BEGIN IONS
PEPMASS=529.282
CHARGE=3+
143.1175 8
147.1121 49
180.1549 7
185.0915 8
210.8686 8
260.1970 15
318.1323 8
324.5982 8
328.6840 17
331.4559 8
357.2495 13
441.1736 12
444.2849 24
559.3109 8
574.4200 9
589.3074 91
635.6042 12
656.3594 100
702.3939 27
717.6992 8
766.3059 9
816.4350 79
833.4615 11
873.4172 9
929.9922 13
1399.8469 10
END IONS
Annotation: 143.1175 is a2; 147.1121 is y1; 185.0915 is int. SP; 260.1970 is y2; 328.6840 is y6++; 357.2495 is y3; 441.1736 is int. NNPD; 444.2849 is y4; 559.3109 is y5; 589.3074 is b5; 656.3594 is y6; 702.3939 is b6; 816.4350 is b7
Proposed sequence: AVRFDLNNPDSPIK (prob. 0.99)
PTMs: none
Formula: C70H112N20O22
Explained intensity: 79%
Backbone bonds with an ion: 9 of 13
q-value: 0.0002
Species: Caenorhabditis elegans
Residues the ladder does not order: A1-D5

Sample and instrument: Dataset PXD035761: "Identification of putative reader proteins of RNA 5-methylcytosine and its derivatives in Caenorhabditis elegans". The sample was prepared from Caenorhabditis elegans. Sample conditions: material: whole worm lysate, RNA bait pulldown; time: gravid adult; medium: NGM plates with E. coli HB101. The digestion used trypsin. Instrument used: Q Exactive. Where isotope peaks gave a fragment's charge, it was converted to its singly charged m/z.